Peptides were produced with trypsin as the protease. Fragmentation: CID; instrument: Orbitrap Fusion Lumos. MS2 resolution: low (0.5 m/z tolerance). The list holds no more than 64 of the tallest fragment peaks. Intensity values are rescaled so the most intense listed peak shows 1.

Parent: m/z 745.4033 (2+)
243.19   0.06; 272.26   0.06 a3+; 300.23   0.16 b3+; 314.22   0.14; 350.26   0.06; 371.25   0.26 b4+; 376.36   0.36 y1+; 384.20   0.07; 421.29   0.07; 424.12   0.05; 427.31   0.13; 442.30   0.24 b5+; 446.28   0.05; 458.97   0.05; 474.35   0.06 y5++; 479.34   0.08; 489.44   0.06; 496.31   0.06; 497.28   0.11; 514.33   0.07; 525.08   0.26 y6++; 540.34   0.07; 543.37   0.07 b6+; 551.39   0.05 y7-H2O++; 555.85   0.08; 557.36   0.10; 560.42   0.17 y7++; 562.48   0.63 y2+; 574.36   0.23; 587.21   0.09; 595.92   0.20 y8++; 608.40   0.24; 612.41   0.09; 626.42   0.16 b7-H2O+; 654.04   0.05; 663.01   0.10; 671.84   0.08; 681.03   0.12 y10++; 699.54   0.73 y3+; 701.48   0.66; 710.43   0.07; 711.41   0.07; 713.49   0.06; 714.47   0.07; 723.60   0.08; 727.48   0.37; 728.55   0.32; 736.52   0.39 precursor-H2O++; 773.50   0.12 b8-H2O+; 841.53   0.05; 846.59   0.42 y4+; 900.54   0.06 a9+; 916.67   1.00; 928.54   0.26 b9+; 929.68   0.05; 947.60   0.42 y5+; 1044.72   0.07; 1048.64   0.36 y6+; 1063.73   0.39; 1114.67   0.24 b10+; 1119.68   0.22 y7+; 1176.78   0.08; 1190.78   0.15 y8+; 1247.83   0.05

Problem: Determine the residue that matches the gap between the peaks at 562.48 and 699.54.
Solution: The match is histidine (H): gap 137.06, residue mass 137.06.

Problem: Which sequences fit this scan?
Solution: [Acetyl]-SGLAATTFHWK[TMT6plex] - 0.99